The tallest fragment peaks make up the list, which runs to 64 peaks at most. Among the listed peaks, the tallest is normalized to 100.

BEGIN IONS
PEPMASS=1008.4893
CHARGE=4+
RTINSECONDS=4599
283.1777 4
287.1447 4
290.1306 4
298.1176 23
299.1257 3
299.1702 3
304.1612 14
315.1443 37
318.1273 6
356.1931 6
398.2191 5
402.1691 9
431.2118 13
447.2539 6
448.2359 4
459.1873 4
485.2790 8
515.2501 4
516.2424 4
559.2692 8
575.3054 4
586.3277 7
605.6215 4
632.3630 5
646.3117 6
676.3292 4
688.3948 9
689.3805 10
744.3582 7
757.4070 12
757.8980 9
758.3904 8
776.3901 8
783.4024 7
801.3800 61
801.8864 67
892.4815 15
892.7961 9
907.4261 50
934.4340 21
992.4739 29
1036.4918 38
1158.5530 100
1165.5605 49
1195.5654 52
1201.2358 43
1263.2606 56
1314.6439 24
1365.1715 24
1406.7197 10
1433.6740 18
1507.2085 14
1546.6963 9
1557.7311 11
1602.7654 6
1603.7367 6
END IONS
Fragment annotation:
m/z 304.16: y2 +ER
m/z 801.38: y13^2
m/z 907.43: y15^2 +PD
m/z 992.47: y17^2 +GI
m/z 1314.64: y25^2
m/z 1365.17: y26^2 +T
m/z 1433.67: y27^2 +H
m/z 1507.21: y28^2 +F
m/z 431.21: b3 +LMW
m/z 559.27: b4 +Q
m/z 646.31: b5 +S
m/z 1165.56: b10
m/z 299.17: int. GAGI
m/z 801.89: y13^2 M+1
Assignment: LMWQSSSVVFHTGAGISTASGIPDFRGPHGVWTMEER
Estimated probability: 90%
Alternatives: n/a
Calculated mass: 4029.9254 Da
Mass error: +0.7 ppm
Share of listed intensity explained: 39%
Backbone bonds with an ion: 11 of 36
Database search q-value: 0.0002
Precursor neutral mass: 4029.928 Da
Order taken from the database: L1-W3, S6-V9, G13-S20, G21-I22, P23-D24, F25-E35, E36-R37

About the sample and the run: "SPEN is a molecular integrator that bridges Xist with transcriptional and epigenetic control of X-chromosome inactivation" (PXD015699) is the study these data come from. Sample: Mus musculus. Enzyme: trypsin. The peptide ions were fragmented by HCD; the mass spectrometer was Q Exactive HF-X.